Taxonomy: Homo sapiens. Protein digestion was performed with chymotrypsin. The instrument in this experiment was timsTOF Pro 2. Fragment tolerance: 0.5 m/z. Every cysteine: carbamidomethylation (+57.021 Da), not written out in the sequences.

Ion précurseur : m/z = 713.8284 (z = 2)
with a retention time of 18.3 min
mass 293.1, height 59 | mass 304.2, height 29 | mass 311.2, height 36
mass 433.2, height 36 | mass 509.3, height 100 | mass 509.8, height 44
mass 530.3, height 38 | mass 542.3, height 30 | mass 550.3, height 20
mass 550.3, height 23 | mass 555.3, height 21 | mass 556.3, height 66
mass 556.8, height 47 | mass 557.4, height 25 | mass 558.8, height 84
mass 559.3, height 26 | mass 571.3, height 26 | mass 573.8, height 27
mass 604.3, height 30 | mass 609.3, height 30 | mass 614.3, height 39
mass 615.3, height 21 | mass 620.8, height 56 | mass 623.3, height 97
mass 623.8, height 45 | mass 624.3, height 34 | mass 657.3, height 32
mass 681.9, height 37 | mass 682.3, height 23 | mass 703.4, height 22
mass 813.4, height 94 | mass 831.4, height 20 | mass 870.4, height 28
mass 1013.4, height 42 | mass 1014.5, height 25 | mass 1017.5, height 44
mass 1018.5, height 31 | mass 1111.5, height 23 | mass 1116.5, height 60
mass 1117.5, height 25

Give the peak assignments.
311.2: y2 +EY
614.3: y5 +GM[Oxidation]V
1013.4: y9
571.3: y10^2+ +Q
620.8: y11^2+ +V
542.3: b5
657.3: b6 +D
813.4: b8 +GV
870.4: b9 +G
1017.5: b10 +M[Oxidation]
509.3: b10^2+
1116.5: b11 +V
558.8: b11^2+
623.3: b12^2+ +E
1014.5: y9 M+1
1018.5: b10 M+1
1117.5: b11 M+1

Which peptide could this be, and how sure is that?
ADVQKDGVGM[Oxidation]VEY
Posterior probability: 99%
Runners-up: -

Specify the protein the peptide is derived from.
Serine/arginine-rich splicing factor 9 (SRSF9, Q13242), residues 140 to 152.

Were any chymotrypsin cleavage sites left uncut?
No missed sites.

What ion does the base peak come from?
You are looking at b10^2+ at m/z 509.3, which corresponds to the first 10 residues (ADVQKDGVGM), charge 2+.